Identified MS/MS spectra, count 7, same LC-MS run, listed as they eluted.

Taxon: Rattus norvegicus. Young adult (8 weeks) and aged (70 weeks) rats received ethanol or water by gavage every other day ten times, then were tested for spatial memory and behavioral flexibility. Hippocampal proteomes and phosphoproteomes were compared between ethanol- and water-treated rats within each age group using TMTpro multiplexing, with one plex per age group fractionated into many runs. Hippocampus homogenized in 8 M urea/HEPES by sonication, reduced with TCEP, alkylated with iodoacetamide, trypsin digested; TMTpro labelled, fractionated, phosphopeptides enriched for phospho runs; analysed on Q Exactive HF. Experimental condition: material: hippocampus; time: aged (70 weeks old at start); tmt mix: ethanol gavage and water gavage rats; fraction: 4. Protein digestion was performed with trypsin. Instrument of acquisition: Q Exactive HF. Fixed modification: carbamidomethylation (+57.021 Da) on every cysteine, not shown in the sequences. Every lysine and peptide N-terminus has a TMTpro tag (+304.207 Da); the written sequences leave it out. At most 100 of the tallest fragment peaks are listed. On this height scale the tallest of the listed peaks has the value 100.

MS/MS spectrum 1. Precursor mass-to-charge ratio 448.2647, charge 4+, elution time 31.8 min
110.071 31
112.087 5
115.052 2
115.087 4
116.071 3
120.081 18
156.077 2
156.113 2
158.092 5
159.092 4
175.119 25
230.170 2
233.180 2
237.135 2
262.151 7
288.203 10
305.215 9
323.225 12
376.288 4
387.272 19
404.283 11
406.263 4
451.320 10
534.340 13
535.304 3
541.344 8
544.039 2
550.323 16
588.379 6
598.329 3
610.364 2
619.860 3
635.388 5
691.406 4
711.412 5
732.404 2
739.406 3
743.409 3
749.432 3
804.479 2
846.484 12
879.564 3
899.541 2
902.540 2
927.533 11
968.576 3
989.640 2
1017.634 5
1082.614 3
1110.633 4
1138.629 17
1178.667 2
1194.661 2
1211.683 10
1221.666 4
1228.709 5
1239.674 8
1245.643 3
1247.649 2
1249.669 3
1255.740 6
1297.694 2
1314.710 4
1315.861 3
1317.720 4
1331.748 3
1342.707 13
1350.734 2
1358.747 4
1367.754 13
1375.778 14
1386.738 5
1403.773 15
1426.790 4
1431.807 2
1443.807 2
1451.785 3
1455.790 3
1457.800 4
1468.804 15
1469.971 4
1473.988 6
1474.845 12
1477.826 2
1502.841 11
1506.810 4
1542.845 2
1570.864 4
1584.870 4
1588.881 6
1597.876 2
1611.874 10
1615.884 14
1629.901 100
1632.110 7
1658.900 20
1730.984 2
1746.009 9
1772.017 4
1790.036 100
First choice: TERPRPNTFVIR
P(correct): 0.99
Interpreted peaks:
mz,ion
175.12,y1
288.20,y2
387.27,y3
534.34,y4
635.39,y5
749.43,y6
846.48,y7
550.32,y9^2
1255.74,y10
406.26,b1
535.30,b2
691.41,b3
1403.77,b9
1502.84,b10
158.09,y1-NH3
732.40,y6-NH3
1082.61,y9-NH3
1367.75,y11-NH3
927.53,b5-NH3
1138.63,b7-NH3
1239.67,b8-NH3
1386.74,b9-NH3
743.41,b10-NH3^2
1375.78,a9
1474.85,a10
1790.04,prec
112.09,imm R-NH3
120.08,imm F
305.22,intact tag

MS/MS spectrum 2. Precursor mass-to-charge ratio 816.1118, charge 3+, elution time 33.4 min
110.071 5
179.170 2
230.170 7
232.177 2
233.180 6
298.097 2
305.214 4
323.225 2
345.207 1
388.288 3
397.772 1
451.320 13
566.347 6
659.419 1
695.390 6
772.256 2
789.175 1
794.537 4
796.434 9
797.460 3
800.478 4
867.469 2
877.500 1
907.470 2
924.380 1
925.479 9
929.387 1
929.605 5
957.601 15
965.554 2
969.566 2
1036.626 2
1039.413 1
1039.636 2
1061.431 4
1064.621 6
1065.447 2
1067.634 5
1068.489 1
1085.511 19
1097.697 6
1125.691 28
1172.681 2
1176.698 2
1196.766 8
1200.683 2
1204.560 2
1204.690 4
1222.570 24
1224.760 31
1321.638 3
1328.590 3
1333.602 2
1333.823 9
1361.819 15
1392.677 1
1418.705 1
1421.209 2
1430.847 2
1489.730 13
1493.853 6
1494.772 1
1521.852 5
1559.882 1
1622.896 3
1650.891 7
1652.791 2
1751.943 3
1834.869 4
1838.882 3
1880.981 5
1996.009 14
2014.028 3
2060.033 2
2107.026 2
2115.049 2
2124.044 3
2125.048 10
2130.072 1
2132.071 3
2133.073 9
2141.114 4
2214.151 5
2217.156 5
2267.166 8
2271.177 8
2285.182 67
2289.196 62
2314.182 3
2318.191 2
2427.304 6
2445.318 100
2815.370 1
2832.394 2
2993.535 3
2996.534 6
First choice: GKYPAVHCETEDK
P(correct): 0.99
Interpreted peaks:
mz,ion
451.32,y1
566.35,y2
695.39,y3
796.43,y4
925.48,y5
1085.51,y6
1222.57,y7
1321.64,y8
1392.68,y9
1489.73,y10
1652.79,y11
794.54,b2
397.77,b2^2
957.60,b3
1125.69,b5
1224.76,b6
1361.82,b7
1521.85,b8
1650.89,b9
1751.94,b10
1880.98,b11
1996.01,b12
907.47,y5-H2O
1068.49,y6-NH3
1204.56,y7-H2O
867.47,b10-H2O^2
929.61,a3
1097.70,a5
1196.77,a6
1333.82,a7
1493.85,a8
1622.90,a9
110.07,imm H
305.21,intact tag

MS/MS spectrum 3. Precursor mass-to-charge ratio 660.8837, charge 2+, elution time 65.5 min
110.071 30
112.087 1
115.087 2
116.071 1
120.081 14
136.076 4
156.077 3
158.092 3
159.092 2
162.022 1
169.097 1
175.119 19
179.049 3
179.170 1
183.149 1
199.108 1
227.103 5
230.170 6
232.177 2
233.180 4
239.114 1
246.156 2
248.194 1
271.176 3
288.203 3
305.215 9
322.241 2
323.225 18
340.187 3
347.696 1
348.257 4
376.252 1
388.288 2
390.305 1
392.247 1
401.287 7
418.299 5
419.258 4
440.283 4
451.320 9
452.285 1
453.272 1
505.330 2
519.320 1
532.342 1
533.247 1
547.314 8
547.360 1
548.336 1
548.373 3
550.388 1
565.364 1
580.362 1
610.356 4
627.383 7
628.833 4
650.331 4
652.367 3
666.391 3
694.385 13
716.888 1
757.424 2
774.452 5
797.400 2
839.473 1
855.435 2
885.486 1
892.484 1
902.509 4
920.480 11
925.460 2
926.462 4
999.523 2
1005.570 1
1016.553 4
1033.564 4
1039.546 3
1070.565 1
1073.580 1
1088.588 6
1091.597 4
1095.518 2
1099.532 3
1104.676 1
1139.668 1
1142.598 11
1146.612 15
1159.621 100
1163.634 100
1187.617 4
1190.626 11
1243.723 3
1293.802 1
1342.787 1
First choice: NQFPEILR
P(correct): 0.99
Interpreted peaks:
mz,ion
175.12,y1
288.20,y2
401.29,y3
627.38,y5
774.45,y6
902.51,y7
419.26,b1
547.31,b2
694.39,b3
920.48,b5
1033.56,b6
158.09,y1-NH3
271.18,y2-NH3
610.36,y5-NH3
757.42,y6-NH3
885.49,y7-NH3
519.32,a2
666.39,a3
892.48,a5
1005.57,a6
652.37,prec-NH3^2
340.19,internal PEI
453.27,internal PEIL
112.09,imm R-NH3
120.08,imm F
305.22,intact tag

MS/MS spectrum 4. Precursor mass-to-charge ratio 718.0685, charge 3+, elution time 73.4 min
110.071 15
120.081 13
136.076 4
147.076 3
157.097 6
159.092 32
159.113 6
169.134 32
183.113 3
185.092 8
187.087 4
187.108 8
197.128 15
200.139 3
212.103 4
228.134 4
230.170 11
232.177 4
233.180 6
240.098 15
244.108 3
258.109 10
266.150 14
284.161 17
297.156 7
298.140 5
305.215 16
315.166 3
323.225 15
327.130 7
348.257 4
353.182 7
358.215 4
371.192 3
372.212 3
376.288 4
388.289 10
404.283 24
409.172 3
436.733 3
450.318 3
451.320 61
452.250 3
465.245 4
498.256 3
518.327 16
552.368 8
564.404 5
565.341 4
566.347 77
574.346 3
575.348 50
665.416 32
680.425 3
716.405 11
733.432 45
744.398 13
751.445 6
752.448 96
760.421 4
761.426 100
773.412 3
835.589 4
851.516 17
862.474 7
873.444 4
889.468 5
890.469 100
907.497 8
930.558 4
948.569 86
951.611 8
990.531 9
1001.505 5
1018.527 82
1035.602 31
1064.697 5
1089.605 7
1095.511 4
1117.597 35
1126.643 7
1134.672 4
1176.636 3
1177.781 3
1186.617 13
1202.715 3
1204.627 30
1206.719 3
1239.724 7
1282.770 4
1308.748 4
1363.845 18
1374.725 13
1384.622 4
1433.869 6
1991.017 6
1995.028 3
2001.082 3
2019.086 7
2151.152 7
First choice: VNGWEQVSPVSVDK
P(correct): 0.99
Interpreted peaks:
mz,ion
451.32,y1
566.35,y2
665.42,y3
752.45,y4
851.52,y5
948.57,y6
1035.60,y7
1134.67,y8
404.28,b1
518.33,b2
575.35,b3
761.43,b4
890.47,b5
1018.53,b6
1117.60,b7
1204.63,b8
930.56,y6-H2O
744.40,b4-NH3
873.44,b5-NH3
1001.51,b6-NH3
1186.62,b8-H2O
376.29,a1
733.43,a4
862.47,a5
990.53,a6
1089.61,a7
1176.64,a8
157.10,internal SP-CO
159.11,internal VS-CO
169.13,internal PV-CO
185.09,internal SP
187.11,internal VS
197.13,internal PV
200.14,internal QV-CO
228.13,internal QV
240.10,internal EQ-H2O
244.11,internal GW
258.11,internal EQ
266.15,internal VSP-H2O
284.16,internal VSP
297.16,internal QVS-H2O
315.17,internal QVS
371.19,internal SPVS
498.26,internal PVSVD
159.09,imm W
305.22,intact tag

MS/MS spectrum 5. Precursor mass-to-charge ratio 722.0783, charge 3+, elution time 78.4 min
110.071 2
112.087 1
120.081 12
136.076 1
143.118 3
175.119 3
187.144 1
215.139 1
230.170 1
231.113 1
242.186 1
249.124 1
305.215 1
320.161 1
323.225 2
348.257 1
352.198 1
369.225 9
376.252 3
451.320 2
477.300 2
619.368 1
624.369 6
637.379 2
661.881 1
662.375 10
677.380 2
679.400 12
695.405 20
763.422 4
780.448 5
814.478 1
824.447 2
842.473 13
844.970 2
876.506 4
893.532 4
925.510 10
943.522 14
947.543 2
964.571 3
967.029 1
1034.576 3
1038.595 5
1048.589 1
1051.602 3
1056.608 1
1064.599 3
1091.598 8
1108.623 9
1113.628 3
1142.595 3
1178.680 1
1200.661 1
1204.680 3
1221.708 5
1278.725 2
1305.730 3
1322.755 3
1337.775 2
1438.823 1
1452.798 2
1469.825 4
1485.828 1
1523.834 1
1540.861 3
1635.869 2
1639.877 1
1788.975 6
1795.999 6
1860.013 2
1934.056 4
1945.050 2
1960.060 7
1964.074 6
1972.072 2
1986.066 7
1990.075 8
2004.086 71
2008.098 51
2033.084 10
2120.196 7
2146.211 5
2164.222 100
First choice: ATFAFTLGSALTPGRPPR
P(correct): 0.99
Interpreted peaks:
mz,ion
175.12,y1
369.23,y3
679.40,y6
780.45,y7
893.53,y8
964.57,y9
1051.60,y10
1108.62,y11
1221.71,y12
1322.76,y13
661.88,y13^2
1469.83,y14
1540.86,y15
1788.98,y17
376.25,b1
477.30,b2
624.37,b3
695.41,b4
842.47,b5
943.52,b6
1056.61,b7
1113.63,b8
1200.66,b9
1485.83,b12
1796.00,b15
352.20,y3-NH3
662.38,y6-NH3
763.42,y7-NH3
876.51,y8-NH3
947.54,y9-NH3
1034.58,y10-NH3
1091.60,y11-NH3
1204.68,y12-NH3
1305.73,y13-NH3
1452.80,y14-NH3
1523.83,y15-NH3
925.51,b6-H2O
1038.60,b7-H2O
348.26,a1
814.48,a5
2164.22,prec
187.14,internal TL-CO
215.14,internal TL
231.11,internal TF-H2O
249.12,internal TF
320.16,internal TFA
112.09,imm R-NH3
120.08,imm F
305.22,intact tag

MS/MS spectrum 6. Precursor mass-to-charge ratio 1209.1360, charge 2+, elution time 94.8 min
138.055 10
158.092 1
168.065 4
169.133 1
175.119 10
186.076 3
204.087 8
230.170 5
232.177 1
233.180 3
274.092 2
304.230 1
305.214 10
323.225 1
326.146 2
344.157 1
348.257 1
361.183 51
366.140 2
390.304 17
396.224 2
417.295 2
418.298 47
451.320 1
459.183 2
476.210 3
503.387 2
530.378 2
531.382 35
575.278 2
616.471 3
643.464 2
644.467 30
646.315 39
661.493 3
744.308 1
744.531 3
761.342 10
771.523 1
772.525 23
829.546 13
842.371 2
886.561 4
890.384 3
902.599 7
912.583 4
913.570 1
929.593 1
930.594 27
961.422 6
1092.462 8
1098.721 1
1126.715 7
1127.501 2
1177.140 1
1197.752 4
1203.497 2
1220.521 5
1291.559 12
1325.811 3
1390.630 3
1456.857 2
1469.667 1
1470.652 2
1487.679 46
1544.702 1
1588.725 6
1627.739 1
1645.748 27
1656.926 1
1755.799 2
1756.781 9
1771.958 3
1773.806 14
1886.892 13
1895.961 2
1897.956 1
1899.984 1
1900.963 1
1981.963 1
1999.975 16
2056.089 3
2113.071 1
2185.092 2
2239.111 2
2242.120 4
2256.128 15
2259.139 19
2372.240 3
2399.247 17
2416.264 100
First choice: ILLQGTPVAQMAEDAVDGER
P(correct): 0.99
Interpreted peaks:
mz,ion
175.12,y1
361.18,y3
476.21,y4
575.28,y5
646.32,y6
761.34,y7
890.38,y8
961.42,y9
1092.46,y10
1220.52,y11
1291.56,y12
1390.63,y13
1487.68,y14
1588.73,y15
1645.75,y16
1773.81,y17
1886.89,y18
1999.98,y19
418.30,b1
531.38,b2
644.47,b3
772.53,b4
829.55,b5
930.59,b6
1126.72,b8
1197.75,b9
1325.81,b10
1456.86,b11
1656.93,b13
1771.96,b14
158.09,y1-NH3
344.16,y3-NH3
459.18,y4-NH3
744.31,y7-NH3
1203.50,y11-NH3
1469.67,y14-H2O
1470.65,y14-NH3
1627.74,y16-H2O
1755.80,y17-H2O
1756.78,y17-NH3
1981.96,y19-H2O
912.58,b6-H2O
913.57,b6-NH3
390.30,a1
503.39,a2
616.47,a3
744.53,a4
902.60,a6
1098.72,a8
396.22,internal PVAQ
305.21,intact tag

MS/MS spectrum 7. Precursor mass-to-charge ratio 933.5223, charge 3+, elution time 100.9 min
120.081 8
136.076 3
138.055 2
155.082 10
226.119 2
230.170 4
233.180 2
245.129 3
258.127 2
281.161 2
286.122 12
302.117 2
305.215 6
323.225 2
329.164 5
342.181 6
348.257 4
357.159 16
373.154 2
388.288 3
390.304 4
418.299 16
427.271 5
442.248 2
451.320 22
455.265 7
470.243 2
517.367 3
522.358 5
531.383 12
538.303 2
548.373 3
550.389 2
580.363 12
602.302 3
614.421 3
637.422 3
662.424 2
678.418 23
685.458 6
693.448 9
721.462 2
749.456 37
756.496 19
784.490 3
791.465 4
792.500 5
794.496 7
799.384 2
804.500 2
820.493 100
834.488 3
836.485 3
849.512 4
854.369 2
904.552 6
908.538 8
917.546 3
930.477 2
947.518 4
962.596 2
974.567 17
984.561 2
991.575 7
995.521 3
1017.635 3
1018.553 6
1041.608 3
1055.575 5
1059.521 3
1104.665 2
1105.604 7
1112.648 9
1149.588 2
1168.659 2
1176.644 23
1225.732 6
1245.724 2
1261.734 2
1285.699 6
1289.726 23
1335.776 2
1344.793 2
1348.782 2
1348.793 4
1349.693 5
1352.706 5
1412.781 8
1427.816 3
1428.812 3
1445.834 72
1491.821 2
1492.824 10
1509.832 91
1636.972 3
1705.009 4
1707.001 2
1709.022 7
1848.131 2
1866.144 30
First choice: ILM(ox)AAPGMAIPPFIM(ox)NTLEK
P(correct): 0.99
Interpreted peaks:
mz,ion
451.32,y1
580.36,y2
693.45,y3
794.50,y4
908.54,y5
1055.58,y6
1168.66,y7
1412.78,y9
1509.83,y10
418.30,b1
531.38,b2
678.42,b3
749.46,b4
820.49,b5
917.55,b6
974.57,b7
1105.60,b8
1176.64,b9
1289.73,b10
991.58,y6-CH4SO
1104.67,y7-CH4SO
1348.78,y9-CH4SO
1445.83,y10-CH4SO
1491.82,y10-H2O
614.42,b3-CH4SO
685.46,b4-CH4SO
756.50,b5-CH4SO
1041.61,b8-CH4SO
1112.65,b9-CH4SO
1225.73,b10-CH4SO
390.30,a1
721.46,a4
792.50,a5
1261.73,a10
155.08,internal PG
226.12,internal APG
245.13,internal PF
286.12,internal PGM
342.18,internal PPF
357.16,internal APGM
455.27,internal IPPF
470.24,internal PGMAI
602.30,internal PPFIM(ox)
120.08,imm F
305.22,intact tag